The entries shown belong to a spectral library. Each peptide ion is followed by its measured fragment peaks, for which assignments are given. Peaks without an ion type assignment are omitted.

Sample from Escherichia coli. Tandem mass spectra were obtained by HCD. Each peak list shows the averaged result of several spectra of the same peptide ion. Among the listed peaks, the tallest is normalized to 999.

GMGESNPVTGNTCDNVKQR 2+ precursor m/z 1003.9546
104.053 124 imm(M)
161.074 142 a2
169.134 612 int(PV-28)
175.119 298 y1
187.072 392 int(GE)
189.070 240 b2
197.129 248 int(PV)
202.083 156 int(SN)
246.091 175 b3
274.104 130 int(GES)
298.176 170 int(PVT)
303.178 249 y2
431.273 299 y3
644.385 999 y5
716.355 179 y13^2+
759.414 124 y6
862.422 210 y7
963.469 264 y8
1077.511 205 y9
1134.536 879 y10
1218.555 157 y11-17
1235.583 978 y11
1334.645 171 y12
1431.704 822 y13
Certainty: high, 99%

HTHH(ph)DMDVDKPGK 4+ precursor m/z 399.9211
110.072 999 imm(H)
127.087 25 int(PG-28)
129.103 668 y1-18
130.087 133 y1-17
147.113 190 y1
151.098 117 y3^2+
155.082 48 int(PG)
186.124 65 y2-18
187.108 63 y2-17
204.135 278 y2
206.632 32 y4-17^2+
221.104 36 b2-18
239.115 110 b2
244.130 47 int(DK)
283.177 73 y3-18
284.161 34 y3-17
301.188 584 y3
322.193 40 y6^2+
358.163 53 b3-18
362.102 27 int(DMD)
375.428 30 p-98^4+
376.173 70 b3
429.283 69 y4
477.652 31 b7^2+
526.300 36 y5-18
544.311 111 y5
643.380 27 y6
758.405 32 y7
Certainty: high, 99%

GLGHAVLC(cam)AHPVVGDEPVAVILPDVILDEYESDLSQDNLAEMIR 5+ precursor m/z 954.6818
419.244 155 y3
436.231 30 b5
535.300 36 b6
548.287 160 y4
570.620 169 b17^3+
603.643 141 b18^3+
619.323 219 y5
627.321 209 b19^3+
653.351 116 int(PDVILD)
656.354 53 b13^2+
660.346 76 b20^3+
698.041 32 b21^3+
732.410 62 y6
742.379 123 b15^2+
797.895 42 b16-18^2+
806.899 999 b16^2+
846.451 150 y7
855.426 69 b17^2+
904.960 302 b18^2+
940.479 866 b19^2+
961.480 222 y8
990.013 556 b20^2+
1016.512 60 b10
1046.557 210 b21^2+
1072.520 39 y9-17
1089.536 180 y9
1103.098 160 b22^2+
1159.548 44 y10-17
1176.569 389 y10
1283.113 132 y22^2+
1289.654 104 y11
1404.685 79 y12
1491.712 156 y13
1620.755 97 y14
1783.820 80 y15
1912.859 51 y16
2027.896 86 y17
2140.980 69 y18
Certainty: high, 99%

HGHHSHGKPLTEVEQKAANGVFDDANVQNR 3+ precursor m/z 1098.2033
110.071 595 imm(H)
175.118 197 y1
195.087 454 b2
231.097 108 int(TE)
247.129 103 int(HH-28)
275.124 202 int(HH)
312.191 96 int(PLT)
314.134 958 b3-18
332.146 170 b3
386.203 98 int(EQK)
417.220 145 y3
441.206 166 a4
441.237 209 int(PLTE)
469.203 264 b4
516.288 120 y4
540.304 106 int(PLTEV)
650.819 95 b12-18^2+
659.824 128 b12^2+
665.302 111 a6
675.286 111 b6-18
693.293 291 b6
701.367 829 y6
709.357 116 b13^2+
709.856 162 b13^2+ isotope
750.317 131 b7
773.878 216 b14^2+
816.394 573 y7
837.905 155 b15^2+
878.408 425 b8
901.953 106 b16^2+
902.454 161 b16^2+ isotope
928.467 160 b17-18^2+
928.967 210 b17-17^2+
931.426 109 y8
937.479 120 b17^2+
937.972 169 b17^2+ isotope
1078.485 242 y9
1177.560 97 y10
1234.577 999 y11
Certainty: high, 99%